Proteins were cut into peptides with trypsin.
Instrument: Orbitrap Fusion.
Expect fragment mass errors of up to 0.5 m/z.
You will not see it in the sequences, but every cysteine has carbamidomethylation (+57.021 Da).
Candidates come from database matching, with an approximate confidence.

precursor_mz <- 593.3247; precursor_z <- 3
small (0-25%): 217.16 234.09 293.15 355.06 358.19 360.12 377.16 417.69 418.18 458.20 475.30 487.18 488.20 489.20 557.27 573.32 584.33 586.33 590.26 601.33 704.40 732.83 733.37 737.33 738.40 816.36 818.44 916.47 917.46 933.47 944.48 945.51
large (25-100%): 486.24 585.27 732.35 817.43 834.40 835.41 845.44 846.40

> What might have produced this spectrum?
RSNQVFLVPFDQLSK
Probability: 99%

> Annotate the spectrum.
y_2-17 = 217.16, y_2 = 234.09, b_5^2+ = 293.15, b_3 = 358.19, y_7^2+ = 417.69, y_4 = 475.30, b_4 = 486.24, b_4 isotope = 487.18, a_5 = 557.27, y_5-17 = 573.32, b_5 = 585.27, b_5 isotope = 586.33, y_5 = 590.26, a_6 = 704.40, b_6 = 732.35, y_6 = 737.33, y_6 isotope = 738.40, y_7 = 834.40, y_7 isotope = 835.41, b_7 = 845.44, b_7 isotope = 846.40, y_8-17 or a_8 = 916.47, y_8 = 933.47, b_8 = 944.48, b_8 isotope = 945.51